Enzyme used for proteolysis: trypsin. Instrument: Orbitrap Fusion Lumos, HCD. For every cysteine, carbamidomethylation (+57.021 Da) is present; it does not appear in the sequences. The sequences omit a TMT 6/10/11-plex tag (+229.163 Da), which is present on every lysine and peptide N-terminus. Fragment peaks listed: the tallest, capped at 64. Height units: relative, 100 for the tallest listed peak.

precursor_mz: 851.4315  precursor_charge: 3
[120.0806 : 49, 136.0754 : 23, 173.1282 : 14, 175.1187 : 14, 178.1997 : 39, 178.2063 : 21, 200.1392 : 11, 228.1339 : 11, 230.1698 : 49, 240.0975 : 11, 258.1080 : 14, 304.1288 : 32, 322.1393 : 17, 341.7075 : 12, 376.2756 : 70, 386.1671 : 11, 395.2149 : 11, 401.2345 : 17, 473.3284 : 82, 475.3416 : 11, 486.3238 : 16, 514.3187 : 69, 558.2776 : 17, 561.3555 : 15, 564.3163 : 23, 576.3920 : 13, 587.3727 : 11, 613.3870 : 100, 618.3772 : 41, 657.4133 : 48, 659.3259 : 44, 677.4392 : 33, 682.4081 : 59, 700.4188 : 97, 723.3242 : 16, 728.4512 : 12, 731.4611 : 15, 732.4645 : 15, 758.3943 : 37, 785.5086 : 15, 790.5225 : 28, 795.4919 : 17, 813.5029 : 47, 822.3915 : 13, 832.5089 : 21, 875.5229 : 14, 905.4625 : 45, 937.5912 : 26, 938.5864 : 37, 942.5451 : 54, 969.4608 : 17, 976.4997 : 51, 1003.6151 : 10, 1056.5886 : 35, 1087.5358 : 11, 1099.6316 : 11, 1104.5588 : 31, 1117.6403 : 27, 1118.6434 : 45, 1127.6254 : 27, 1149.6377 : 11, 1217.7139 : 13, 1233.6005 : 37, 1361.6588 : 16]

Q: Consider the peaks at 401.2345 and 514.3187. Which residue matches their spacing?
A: The distance between the peaks is 113.0842, which fits the residue mass of leucine or isoleucine (L/I), 113.0841.

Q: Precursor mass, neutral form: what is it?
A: 2551.273 Da, obtained as 3 × (m/z − 1.00728).

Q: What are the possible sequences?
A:
  GNLVSIENAQEQAFVTYHM[Oxidation]R (confidence 99%)

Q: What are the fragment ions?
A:
- 120.0806: imm F
- 136.0754: imm Y
- 175.1187: y1
- 230.1698: whole tag
- 386.1671: internal QEQ
- 395.2149: y3-CH4SO
- 401.2345: b2
- 486.3238: a3
- 514.3187: b3
- 558.2776: y4-CH4SO
- 613.3870: b4
- 659.3259: y5-CH4SO
- 682.4081: b5-H2O
- 700.4188: b5
- 723.3242: y5
- 758.3943: y6-CH4SO
- 785.5086: a6
- 795.4919: b6-H2O
- 813.5029: b6
- 822.3915: y6
- 905.4625: y7-CH4SO
- 942.5451: b7
- 969.4608: y7
- 976.4997: y8-CH4SO
- 1056.5886: b8
- 1099.6316: a9
- 1104.5588: y9-CH4SO
- 1127.6254: b9
- 1233.6005: y10-CH4SO
- 1361.6588: y11-CH4SO

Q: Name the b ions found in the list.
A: b2, b3, b4, b5, b6, b7, b8 and b9.